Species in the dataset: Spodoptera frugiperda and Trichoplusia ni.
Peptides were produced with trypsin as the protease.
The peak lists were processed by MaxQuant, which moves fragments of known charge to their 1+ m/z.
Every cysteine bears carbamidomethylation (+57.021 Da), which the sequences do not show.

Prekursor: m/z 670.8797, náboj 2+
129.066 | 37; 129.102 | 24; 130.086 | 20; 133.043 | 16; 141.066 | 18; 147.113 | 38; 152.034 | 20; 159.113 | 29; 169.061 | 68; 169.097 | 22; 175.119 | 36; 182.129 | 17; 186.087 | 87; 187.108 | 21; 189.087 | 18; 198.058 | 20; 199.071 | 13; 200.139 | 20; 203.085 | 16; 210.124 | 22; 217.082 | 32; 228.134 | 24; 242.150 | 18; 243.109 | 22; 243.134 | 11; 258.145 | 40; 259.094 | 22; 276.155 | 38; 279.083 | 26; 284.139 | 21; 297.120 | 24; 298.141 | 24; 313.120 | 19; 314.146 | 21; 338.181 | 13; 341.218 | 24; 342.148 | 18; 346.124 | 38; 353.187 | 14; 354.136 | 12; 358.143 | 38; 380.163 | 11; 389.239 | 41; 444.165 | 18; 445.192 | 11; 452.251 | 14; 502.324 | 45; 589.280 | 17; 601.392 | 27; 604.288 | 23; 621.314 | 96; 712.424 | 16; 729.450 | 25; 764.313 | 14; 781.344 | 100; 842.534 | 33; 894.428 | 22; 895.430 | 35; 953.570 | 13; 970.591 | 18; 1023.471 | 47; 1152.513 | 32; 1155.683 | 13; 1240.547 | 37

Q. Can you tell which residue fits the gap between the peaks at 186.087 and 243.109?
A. The spacing comes out at 57.022. That corresponds to glycine (G), residue mass 57.021.

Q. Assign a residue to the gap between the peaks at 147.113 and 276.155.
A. Peak-to-peak difference 129.042; matches glutamate (E), residue mass 129.043.

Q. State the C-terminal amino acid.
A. K, lysine.

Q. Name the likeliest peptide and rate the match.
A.
  GQGQQLQVLLEK (99%)

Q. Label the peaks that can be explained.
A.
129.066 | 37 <none>; 129.102 | 24 <y1-H2O>; 130.086 | 20 <y1-NH3>; 133.043 | 16 <none>; 141.066 | 18 <none>; 147.113 | 38 <y1>; 152.034 | 20 <none>; 159.113 | 29 <none>; 169.061 | 68 <b2-NH3>; 169.097 | 22 <none>; 175.119 | 36 <none>; 182.129 | 17 <none>; 186.087 | 87 <b2>; 187.108 | 21 <none>; 189.087 | 18 <none>; 198.058 | 20 <none>; 199.071 | 13 <none>; 200.139 | 20 <none>; 203.085 | 16 <none>; 210.124 | 22 <none>; 217.082 | 32 <none>; 228.134 | 24 <none>; 242.150 | 18 <none>; 243.109 | 22 <b3>; 243.134 | 11 <none>; 258.145 | 40 <y2-H2O>; 259.094 | 22 <none>; 276.155 | 38 <y2>; 279.083 | 26 <none>; 284.139 | 21 <none>; 297.120 | 24 <none>; 298.141 | 24 <none>; 313.120 | 19 <none>; 314.146 | 21 <QGQ internal>; 338.181 | 13 <none>; 341.218 | 24 <LQV internal>; 342.148 | 18 <none>; 346.124 | 38 <none>; 353.187 | 14 <none>; 354.136 | 12 <none>; 358.143 | 38 <none>; 380.163 | 11 <none>; 389.239 | 41 <y3>; 444.165 | 18 <none>; 445.192 | 11 <none>; 452.251 | 14 <none>; 502.324 | 45 <y4>; 589.280 | 17 <none>; 601.392 | 27 <y5>; 604.288 | 23 <none>; 621.314 | 96 <none>; 712.424 | 16 <y6-NH3>; 729.450 | 25 <y6>; 764.313 | 14 <none>; 781.344 | 100 <none>; 842.534 | 33 <y7>; 894.428 | 22 <none>; 895.430 | 35 <none>; 953.570 | 13 <y8-NH3>; 970.591 | 18 <y8>; 1023.471 | 47 <none>; 1152.513 | 32 <none>; 1155.683 | 13 <y10>; 1240.547 | 37 <none>